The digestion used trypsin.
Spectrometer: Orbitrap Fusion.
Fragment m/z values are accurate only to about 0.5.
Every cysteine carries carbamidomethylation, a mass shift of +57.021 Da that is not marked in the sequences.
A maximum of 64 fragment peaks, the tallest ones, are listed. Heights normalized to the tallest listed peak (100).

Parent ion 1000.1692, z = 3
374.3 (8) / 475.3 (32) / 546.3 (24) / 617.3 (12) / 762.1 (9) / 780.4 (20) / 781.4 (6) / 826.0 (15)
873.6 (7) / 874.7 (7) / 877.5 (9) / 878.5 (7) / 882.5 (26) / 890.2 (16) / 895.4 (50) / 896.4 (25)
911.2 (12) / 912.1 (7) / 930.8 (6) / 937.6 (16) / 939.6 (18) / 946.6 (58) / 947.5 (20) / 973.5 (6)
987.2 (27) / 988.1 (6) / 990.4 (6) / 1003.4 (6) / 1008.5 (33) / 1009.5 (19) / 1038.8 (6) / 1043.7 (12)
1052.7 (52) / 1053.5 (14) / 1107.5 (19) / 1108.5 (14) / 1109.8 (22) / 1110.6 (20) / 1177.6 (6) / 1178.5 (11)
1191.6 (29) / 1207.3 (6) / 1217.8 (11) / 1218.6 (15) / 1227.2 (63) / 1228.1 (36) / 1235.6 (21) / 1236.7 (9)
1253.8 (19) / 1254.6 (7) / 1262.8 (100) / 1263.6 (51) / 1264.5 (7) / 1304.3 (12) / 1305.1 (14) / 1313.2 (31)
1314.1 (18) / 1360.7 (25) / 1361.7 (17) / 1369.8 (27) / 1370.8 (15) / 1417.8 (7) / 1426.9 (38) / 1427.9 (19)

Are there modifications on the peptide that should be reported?
None.

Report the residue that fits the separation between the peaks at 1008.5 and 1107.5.
The observed gap, 99.0, agrees with the residue mass of valine (V), 99.1.

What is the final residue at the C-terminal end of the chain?
Lysine, i.e. K.

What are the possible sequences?
1. LEFTETETDRLADELGAVLDYAATLNK (confidence 0.99)

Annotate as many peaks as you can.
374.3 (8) y3 / 475.3 (32) y4 / 546.3 (24) y5 / 617.3 (12) y6 / 762.1 (9) ? / 780.4 (20) y7 / 781.4 (6) y7 isotope / 826.0 (15) b14++
873.6 (7) ? / 874.7 (7) ? / 877.5 (9) y8-H2O / 878.5 (7) ? / 882.5 (26) b15++ / 890.2 (16) ? / 895.4 (50) y8 / 896.4 (25) y8 isotope
911.2 (12) b16++ / 912.1 (7) ? / 930.8 (6) ? / 937.6 (16) b17-H2O++ / 939.6 (18) ? / 946.6 (58) b17++ / 947.5 (20) ? / 973.5 (6) ?
987.2 (27) b18-H2O++ / 988.1 (6) ? / 990.4 (6) ? / 1003.4 (6) ? / 1008.5 (33) y9 / 1009.5 (19) y9 isotope / 1038.8 (6) ? / 1043.7 (12) b19-H2O++
1052.7 (52) b19++ / 1053.5 (14) ? / 1107.5 (19) y10 / 1108.5 (14) y10 isotope / 1109.8 (22) ? / 1110.6 (20) ? / 1177.6 (6) ? / 1178.5 (11) y11
1191.6 (29) b21++ / 1207.3 (6) ? / 1217.8 (11) ? / 1218.6 (15) ? / 1227.2 (63) b22++ / 1228.1 (36) ? / 1235.6 (21) y12 / 1236.7 (9) y12 isotope
1253.8 (19) b23-H2O++ / 1254.6 (7) ? / 1262.8 (100) b23++ / 1263.6 (51) ? / 1264.5 (7) ? / 1304.3 (12) b24-H2O++ / 1305.1 (14) y24++ / 1313.2 (31) b24++
1314.1 (18) ? / 1360.7 (25) b25-H2O++ / 1361.7 (17) ? / 1369.8 (27) b25++ or y25-H2O++ / 1370.8 (15) ? / 1417.8 (7) b26-H2O++ / 1426.9 (38) b26++ / 1427.9 (19) ?

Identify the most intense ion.
You are looking at b23++ at m/z 1262.8, which corresponds to the first 23 residues (LEFTETETDRLADELGAVLDYAA), charge 2+.

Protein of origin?
Aspartyl/glutamyl-tRNA(Asn/Gln) amidotransferase subunit C (gatC, A0A0U3G1G9), residues 17 to 43.